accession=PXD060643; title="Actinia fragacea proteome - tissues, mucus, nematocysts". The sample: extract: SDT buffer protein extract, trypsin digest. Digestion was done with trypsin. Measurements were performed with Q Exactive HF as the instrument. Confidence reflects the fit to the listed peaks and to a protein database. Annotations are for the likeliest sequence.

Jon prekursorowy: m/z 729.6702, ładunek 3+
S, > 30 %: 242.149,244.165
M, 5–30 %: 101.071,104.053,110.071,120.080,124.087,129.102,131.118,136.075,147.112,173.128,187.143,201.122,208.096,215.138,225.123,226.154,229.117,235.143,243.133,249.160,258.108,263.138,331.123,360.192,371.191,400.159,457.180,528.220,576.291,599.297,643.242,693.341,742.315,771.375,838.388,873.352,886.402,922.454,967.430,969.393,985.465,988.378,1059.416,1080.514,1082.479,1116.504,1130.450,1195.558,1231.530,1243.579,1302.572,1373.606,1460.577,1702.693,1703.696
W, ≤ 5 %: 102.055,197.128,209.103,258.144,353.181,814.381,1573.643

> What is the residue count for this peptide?
It has 20 residues.

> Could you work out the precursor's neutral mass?
2185.989 Da, obtained as 3 × (m/z − 1.00728).

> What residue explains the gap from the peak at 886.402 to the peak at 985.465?
They sit 99.063 apart, and that matches valine (V) (residue mass 99.068).

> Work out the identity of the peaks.
101.071 Q immonium, 102.055 E immonium, 104.053 M immonium, 110.071 H immonium, 120.080 F immonium, 129.102 y1-H2O+, 147.112 y1+, 201.122 internal LD-CO, 215.138 internal EL-CO, 225.123 b2-NH3+, 226.154 y2-H2O+, 229.117 internal LD, 242.149 b2+, 243.133 internal EL, 244.165 y2+, 258.108 internal QE, 331.123 internal DSQ, 353.181 b3-H2O+, 371.191 b3+, 400.159 internal HFD, 457.180 internal GHFD, 599.297 b5+, 771.375 y7+, 814.381 b7+, 886.402 y8+, 985.465 y9+, 1116.504 y10+, 1231.530 y11+, 1302.572 y12+, 1373.606 y13+

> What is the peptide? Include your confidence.
LQELDSQAADMVDAGHFDPK
Confidence: 99%
Alternative assignments: nothing close

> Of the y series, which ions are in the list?
y1, y2, y7, y8, y9, y10, y11, y12 and y13.

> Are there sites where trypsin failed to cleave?
Missed cleavages: none.

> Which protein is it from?
Spectrin beta chain (LOC116290061, A0A6P8HCV3, Actinia tenebrosa), residues 1481 to 1500.